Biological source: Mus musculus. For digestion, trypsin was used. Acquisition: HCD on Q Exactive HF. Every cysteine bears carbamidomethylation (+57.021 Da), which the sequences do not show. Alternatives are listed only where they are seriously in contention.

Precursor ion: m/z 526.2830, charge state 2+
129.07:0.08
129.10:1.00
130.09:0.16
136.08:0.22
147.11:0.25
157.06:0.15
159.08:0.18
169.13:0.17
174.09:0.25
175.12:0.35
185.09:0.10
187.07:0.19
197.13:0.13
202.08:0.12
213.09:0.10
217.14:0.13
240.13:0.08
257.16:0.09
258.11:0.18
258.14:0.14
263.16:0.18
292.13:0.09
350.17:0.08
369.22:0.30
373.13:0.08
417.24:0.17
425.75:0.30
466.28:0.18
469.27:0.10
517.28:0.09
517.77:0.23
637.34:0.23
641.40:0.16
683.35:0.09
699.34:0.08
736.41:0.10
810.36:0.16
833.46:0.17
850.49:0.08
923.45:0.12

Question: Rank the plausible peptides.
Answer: NSPVERPPR (confident, 98%)

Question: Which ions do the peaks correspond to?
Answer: 175.12 = y1, 425.75 = y7++, 369.22 = y3, 174.09 = a2, 637.34 = y5-NH3, 517.77 = parent-NH3++, 263.16 = y4++, 417.24 = y7-NH3++, 833.46 = y7-NH3, 202.08 = b2, 736.41 = y6-NH3, 469.27 = y8++, 517.28 = parent-H2O++, 683.35 = b6, 850.49 = y7

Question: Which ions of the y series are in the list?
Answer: y1, y3, y4, y7 and y8.

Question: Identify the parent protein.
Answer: Ubiquitin carboxyl-terminal hydrolase 19 (Usp19, Q3UJD6), residues 1257 to 1265.

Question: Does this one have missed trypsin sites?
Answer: Count: 0.